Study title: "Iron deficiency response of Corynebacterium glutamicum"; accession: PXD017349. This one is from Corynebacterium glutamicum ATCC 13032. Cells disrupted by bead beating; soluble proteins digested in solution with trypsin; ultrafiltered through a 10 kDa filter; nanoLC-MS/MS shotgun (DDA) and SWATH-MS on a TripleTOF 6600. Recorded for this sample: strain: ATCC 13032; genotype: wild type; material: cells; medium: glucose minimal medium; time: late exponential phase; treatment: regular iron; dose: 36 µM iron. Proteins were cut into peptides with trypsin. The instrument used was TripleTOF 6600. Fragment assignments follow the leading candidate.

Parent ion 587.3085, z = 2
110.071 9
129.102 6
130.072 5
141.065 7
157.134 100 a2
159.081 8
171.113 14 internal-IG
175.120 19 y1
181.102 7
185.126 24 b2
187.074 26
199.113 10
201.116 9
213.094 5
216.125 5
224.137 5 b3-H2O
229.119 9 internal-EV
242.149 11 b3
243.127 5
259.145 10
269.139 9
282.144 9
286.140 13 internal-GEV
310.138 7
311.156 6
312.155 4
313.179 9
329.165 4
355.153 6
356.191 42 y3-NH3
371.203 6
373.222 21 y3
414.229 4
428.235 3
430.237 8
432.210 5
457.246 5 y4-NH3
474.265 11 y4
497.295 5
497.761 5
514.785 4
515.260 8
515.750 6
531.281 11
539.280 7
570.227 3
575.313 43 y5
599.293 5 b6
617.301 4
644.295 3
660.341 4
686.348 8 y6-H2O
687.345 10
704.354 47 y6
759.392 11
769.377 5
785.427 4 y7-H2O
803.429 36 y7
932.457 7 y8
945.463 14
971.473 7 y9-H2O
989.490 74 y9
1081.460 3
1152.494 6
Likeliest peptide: AIGEVETTPTR
ID confidence: confident
PTMs: none; Calculated monoisotopic mass: 1172.6037 Da; Intensity explained: 63%; Bond coverage: 8 of 10; Stretches of unproven order: A1-I2, P9-T10